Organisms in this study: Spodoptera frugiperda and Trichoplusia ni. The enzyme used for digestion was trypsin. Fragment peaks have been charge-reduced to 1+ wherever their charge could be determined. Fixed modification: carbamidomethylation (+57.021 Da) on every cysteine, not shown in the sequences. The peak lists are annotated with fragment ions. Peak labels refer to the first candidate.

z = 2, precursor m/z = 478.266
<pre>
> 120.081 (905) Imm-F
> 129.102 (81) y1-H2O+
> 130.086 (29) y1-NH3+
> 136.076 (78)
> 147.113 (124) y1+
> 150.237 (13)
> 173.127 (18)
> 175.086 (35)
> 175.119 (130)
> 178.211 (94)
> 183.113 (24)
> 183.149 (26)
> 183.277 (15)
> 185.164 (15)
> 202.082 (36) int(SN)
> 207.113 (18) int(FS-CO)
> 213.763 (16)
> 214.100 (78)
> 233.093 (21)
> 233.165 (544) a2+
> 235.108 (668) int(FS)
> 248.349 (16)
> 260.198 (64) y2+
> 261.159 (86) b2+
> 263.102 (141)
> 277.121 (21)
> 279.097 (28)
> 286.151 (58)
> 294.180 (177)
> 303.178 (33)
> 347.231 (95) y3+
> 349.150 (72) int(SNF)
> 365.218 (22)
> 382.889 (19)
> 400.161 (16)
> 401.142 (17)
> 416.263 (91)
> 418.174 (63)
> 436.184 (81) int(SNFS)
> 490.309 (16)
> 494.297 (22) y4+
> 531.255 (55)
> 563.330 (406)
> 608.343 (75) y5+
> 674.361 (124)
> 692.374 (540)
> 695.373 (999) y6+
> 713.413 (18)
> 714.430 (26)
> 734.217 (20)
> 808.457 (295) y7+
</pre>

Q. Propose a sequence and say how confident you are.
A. {"FLSNFSLK": "high"}